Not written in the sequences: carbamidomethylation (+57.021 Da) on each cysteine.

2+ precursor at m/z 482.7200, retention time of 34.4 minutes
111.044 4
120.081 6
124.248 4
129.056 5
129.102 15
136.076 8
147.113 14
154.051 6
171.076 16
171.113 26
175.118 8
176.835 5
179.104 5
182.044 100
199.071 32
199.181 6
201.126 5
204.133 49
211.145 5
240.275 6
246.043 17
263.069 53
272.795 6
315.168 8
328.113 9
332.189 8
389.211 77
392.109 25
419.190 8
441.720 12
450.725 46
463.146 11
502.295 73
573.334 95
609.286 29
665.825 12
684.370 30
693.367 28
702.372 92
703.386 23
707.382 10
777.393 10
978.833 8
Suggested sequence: DM[Oxidation]EALGQGK (high, 99%)
Formula: C38H65N11O16S
Theoretical neutral mass: 963.4331 Da
Explained intensity: 65%
Cleavages seen: 7 of 8
Organism: Homo sapiens
Neutral mass: 963.425 Da
Residues whose order the peaks leave open: D1-M2
Annotated peaks:
147.113 y1 +K
204.133 y2 +G
332.189 y3 +Q
389.211 y4 +G
502.295 y5 +L
573.334 y6 +A
702.372 y7 +E
263.069 b2 +DM[Oxidation]
392.109 b3 +E
463.146 b4 +A
129.102 y1-18
315.168 y3-17
684.370 y7-18
199.071 b2-64
328.113 b3-64
450.725 p-64^2
171.113 int LG

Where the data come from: Species sampled: Homo sapiens. The data were collected using HCD fragmentation.